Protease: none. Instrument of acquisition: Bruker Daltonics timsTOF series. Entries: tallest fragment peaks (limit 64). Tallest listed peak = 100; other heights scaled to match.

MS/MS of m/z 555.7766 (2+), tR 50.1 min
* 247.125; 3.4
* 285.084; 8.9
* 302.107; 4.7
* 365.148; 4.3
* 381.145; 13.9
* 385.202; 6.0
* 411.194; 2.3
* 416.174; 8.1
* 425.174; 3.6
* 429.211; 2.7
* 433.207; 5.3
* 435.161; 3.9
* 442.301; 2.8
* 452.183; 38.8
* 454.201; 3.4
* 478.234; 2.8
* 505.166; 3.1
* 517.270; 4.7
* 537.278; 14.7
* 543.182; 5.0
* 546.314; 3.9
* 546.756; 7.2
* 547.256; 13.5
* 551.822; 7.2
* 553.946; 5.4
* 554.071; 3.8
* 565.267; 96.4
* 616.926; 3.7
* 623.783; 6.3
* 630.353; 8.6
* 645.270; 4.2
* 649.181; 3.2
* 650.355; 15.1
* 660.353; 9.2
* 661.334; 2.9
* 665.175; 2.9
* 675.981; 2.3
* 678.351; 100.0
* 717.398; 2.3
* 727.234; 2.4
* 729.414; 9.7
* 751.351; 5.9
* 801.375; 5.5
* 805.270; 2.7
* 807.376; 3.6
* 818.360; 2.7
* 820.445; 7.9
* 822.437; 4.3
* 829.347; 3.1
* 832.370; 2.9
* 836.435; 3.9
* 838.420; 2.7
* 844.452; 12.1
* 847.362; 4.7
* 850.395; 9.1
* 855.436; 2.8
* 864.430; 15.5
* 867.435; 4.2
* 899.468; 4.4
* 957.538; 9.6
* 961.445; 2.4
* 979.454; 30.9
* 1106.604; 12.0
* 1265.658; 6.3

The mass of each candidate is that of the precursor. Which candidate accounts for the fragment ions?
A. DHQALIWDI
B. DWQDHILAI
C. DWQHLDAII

A, DHQALIWDI. Matching b and y ions: 8 for A, 2 for B and 2 for C.

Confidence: firm
Interpreted peaks: y2 (247.125), y3 (433.207), b3 (381.145), b4 (452.183), b5 (565.267), b6 (678.351), b7 (864.430), b8 (979.454), b4-NH3 (435.161), b6-H2O (660.353), b6-NH3 (661.334), b8-H2O (961.445), a5 (537.278), a6 (650.355), a7 (836.435), p-NH3²⁺ (547.256), WD internal (302.107)